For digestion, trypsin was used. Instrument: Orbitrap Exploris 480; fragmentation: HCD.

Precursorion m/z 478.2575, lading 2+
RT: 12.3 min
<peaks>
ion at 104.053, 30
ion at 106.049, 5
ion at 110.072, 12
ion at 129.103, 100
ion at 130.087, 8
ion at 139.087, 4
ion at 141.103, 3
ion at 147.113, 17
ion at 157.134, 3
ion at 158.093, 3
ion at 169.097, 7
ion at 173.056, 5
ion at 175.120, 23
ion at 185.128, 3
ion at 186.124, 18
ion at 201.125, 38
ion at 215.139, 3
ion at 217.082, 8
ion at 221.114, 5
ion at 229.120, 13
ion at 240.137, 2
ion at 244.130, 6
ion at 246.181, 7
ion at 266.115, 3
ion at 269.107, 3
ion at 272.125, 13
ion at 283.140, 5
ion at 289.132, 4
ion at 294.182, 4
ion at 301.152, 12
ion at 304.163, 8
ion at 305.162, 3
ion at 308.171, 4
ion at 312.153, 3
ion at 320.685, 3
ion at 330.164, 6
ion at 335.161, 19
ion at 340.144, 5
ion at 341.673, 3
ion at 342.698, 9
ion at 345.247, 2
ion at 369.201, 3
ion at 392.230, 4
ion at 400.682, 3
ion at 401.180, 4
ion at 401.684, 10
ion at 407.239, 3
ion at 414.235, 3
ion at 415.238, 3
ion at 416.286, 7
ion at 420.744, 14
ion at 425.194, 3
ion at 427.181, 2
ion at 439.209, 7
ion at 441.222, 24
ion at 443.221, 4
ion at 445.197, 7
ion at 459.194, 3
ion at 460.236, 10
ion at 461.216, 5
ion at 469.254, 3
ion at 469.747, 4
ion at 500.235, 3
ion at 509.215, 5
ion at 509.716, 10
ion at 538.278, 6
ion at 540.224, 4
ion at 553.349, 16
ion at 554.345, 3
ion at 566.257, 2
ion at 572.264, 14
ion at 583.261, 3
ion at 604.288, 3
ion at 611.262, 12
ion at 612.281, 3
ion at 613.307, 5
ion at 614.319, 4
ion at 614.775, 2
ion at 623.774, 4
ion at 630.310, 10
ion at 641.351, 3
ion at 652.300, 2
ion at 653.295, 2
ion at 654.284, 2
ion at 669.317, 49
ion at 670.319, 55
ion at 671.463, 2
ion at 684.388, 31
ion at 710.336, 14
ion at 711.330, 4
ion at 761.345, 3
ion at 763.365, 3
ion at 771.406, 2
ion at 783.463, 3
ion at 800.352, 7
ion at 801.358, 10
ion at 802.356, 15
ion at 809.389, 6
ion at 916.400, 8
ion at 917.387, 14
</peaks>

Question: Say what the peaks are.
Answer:
147.113	y1 +K
246.181	y2 +V
345.247	y3 +V
416.286	y4 +A
553.349	y5 +H
684.388	y6 +M
342.698	y6(2+)
783.463	y7 +V
392.230	y7(2+)
420.744	y8(2+) +G
173.056	b2 +DG
272.125	b3 +V
540.224	b5 +MH
611.262	b6 +A
710.336	b7 +V
809.389	b8 +V
129.103	y1-H2O
130.087	y1-NH3
244.130	a3
469.254	prec-H2O(2+)
469.747	prec-NH3(2+)
308.171	int HAV
340.144	int MHA
407.239	int HAVV
104.053	imm. M
110.072	imm. H

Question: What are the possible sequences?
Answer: DGVMHAVVK, 0.99
Likely co-fragmented peptide: GKDITDMPMHER [z=3] - y1 175.120, b2 186.124, b3 301.152, y2 304.163, b4 414.235, y3 441.222, y4 572.264, b6 630.310, y5 669.317, y6 800.352